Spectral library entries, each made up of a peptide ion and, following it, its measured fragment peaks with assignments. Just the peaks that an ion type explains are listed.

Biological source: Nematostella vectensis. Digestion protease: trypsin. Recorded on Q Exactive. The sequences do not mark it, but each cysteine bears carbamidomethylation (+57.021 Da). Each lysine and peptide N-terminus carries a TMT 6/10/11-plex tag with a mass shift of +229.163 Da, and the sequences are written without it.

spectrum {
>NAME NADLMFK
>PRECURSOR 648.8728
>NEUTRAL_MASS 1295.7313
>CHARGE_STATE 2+
m/z (Th) | norm. int. | ion
120.0805 | 87 | immonium F
230.1693 | 1000 | tag ion
316.2169 | 92 | a1
344.2117 | 266 | b1
376.2744 | 380 | y1
387.2542 | 96 | a2
415.2488 | 103 | b2
523.3418 | 283 | y2
530.2751 | 718 | b3
640.3571 | 143 | parent-NH3²⁺
643.3589 | 302 | b4
654.3815 | 220 | y3
767.4655 | 351 | y4
774.3981 | 309 | b5
882.4924 | 116 | y5
921.4661 | 115 | b6
953.5255 | 132 | y6
}
Match confidence: 0.99

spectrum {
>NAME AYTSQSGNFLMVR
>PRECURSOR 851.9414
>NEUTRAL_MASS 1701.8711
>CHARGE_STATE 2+
m/z (Th) | norm. int. | ion
101.0710 | 207 | immonium Q
120.0806 | 288 | immonium F
136.0752 | 925 | immonium Y
175.1183 | 745 | y1
230.1694 | 1000 | tag ion
257.1598 | 112 | y2-NH3
273.2113 | 330 | a1
301.2060 | 578 | b1
436.2745 | 118 | a2
464.2691 | 282 | b2
565.3163 | 175 | b3
780.4057 | 198 | b5
923.4738 | 159 | y8
1038.5012 | 292 | b8
1138.5635 | 258 | y10
1185.5691 | 568 | b9
1239.6111 | 318 | y11
1298.6537 | 123 | b10
1402.6697 | 458 | y12
}
Match confidence: 0.99

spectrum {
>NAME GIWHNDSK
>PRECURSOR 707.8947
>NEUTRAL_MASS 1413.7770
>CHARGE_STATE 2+
m/z (Th) | norm. int. | ion
110.0711 | 119 | immonium H
159.0909 | 45 | immonium W
230.1692 | 901 | tag ion
252.1080 | 39 | int(HN)
259.1955 | 72 | a1
287.1904 | 472 | b1
324.1441 | 90 | int(WH)
367.1344 | 37 | int(HND)
372.2792 | 514 | a2
376.2741 | 176 | y1
400.2740 | 808 | b2
463.3057 | 1000 | y2
499.7470 | 51 | y6-NH3²⁺
508.2594 | 51 | y6²⁺
558.3578 | 202 | a3
578.3325 | 205 | y3
586.3526 | 495 | b3
695.4158 | 175 | a4
723.4109 | 239 | b4
829.4330 | 669 | y5
837.4538 | 130 | b5
952.4790 | 479 | b6
1015.5115 | 351 | y6
1128.5972 | 62 | y7
}
Match confidence: 0.99

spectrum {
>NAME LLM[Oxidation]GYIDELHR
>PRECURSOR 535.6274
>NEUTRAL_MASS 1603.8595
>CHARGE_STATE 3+
m/z (Th) | norm. int. | ion
102.0550 | 22 | immonium E
110.0712 | 231 | immonium H
112.0867 | 24 | immonium R-NH3
136.0752 | 1000 | immonium Y
158.0918 | 37 | y1-NH3
175.1183 | 337 | y1
205.0633 | 22 | int(M[Oxidation]G)
229.1175 | 32 | int(ID)
230.1693 | 78 | tag ion
245.0758 | 32 | int(DE)
251.1493 | 27 | int(LH)
295.1500 | 70 | y2-NH3
312.1763 | 98 | y2
315.2579 | 56 | a1
343.2527 | 188 | b1
425.2602 | 130 | y3
428.3412 | 34 | a2
456.3365 | 411 | b2
539.3734 | 78 | b3-CH4SO
554.3024 | 212 | y4
596.3942 | 195 | b4-CH4SO
603.3713 | 325 | b3
632.3972 | 30 | a4
660.3923 | 371 | b4
669.3282 | 420 | y5
759.4565 | 64 | b5-CH4SO
782.4119 | 207 | y6
795.4628 | 75 | a5
823.4550 | 89 | b5
1002.4944 | 44 | y8
}
Match confidence: 0.99

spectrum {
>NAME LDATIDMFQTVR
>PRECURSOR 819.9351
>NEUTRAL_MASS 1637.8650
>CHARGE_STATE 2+
m/z (Th) | norm. int. | ion
101.0700 | 101 | immonium Q
104.0519 | 119 | immonium M
120.0795 | 507 | immonium F
158.0904 | 77 | y1-NH3
173.1261 | 74 | int(TV-CO)
175.1168 | 525 | y1
201.1208 | 83 | int(TV)
230.1673 | 1000 | tag ion
257.1575 | 79 | y2-NH3
274.1838 | 69 | y2
315.2553 | 235 | a1
343.2498 | 312 | b1
458.2754 | 541 | b2
529.3125 | 120 | b3
630.3561 | 182 | b4
743.4417 | 76 | b5
781.3926 | 711 | y6
858.4658 | 610 | b6
896.4177 | 112 | y7
989.5048 | 293 | b7
1009.5011 | 67 | y8
1110.5468 | 102 | y9
1136.5714 | 129 | b8
1181.5830 | 436 | y10
1296.6096 | 238 | y11
}
Match confidence: 0.99